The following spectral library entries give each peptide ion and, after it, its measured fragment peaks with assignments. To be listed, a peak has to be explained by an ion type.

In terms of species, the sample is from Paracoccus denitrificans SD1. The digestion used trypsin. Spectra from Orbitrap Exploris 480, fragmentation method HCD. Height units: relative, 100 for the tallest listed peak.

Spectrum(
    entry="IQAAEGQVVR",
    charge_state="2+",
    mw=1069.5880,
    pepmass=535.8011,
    msms=[(84.045, 3, "Imm-E-H2O"), (86.097, 100, "Imm-L/I"), (101.071, 3, "Imm-Q"), (102.055, 4, "Imm-E"), (172.109, 3, "QA-CO internal"), (175.119, 15, "y_1"), (200.103, 5, "QA internal"), (201.087, 2, "AE internal"), (214.155, 4, "a_2"), (225.123, 15, "b_2-NH3"), (242.150, 38, "b_2"), (274.187, 5, "y_2"), (313.187, 11, "b_3"), (356.230, 2, "y_3-NH3"), (373.252, 3, "y_3"), (384.224, 2, "b_4"), (470.254, 21, "y_9-H2O 2+"), (501.316, 2, "y_4"), (558.336, 20, "y_5"), (687.378, 15, "y_6"), (758.415, 24, "y_7"), (812.431, 2, "y_8-NH3"), (829.452, 96, "y_8"), (940.484, 9, "y_9-NH3"), (957.507, 5, "y_9")]
)
Est. probability: 0.99

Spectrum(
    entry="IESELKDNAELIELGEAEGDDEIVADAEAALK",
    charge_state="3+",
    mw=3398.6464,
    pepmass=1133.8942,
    msms=[(243.133, 31, "b_2"), (258.108, 15, "GEA internal"), (260.195, 9, "y_2"), (331.233, 9, "y_3"), (402.271, 19, "y_4"), (565.272, 24, "b_10 2+"), (602.348, 22, "y_6"), (621.816, 35, "b_11 2+"), (671.333, 23, "y_13-H2O 2+"), (678.351, 9, "b_12 2+"), (717.379, 28, "y_7"), (742.876, 24, "b_13 2+"), (743.371, 29, "b_13 2+ isotope"), (788.417, 64, "y_8"), (887.483, 75, "y_9"), (929.464, 7, "b_8"), (1129.547, 48, "b_10"), (1225.613, 17, "b_11-NH3"), (1242.616, 68, "b_11"), (1355.709, 43, "b_12"), (1359.651, 23, "y_13"), (1416.689, 100, "y_14"), (1484.758, 28, "b_13"), (1527.704, 16, "y_15-H2O"), (1545.728, 49, "y_15"), (1597.849, 14, "b_14"), (1616.780, 41, "y_16"), (1745.826, 8, "y_17"), (1784.850, 9, "y_18-H2O"), (1802.830, 34, "y_18")]
)
Est. probability: 0.99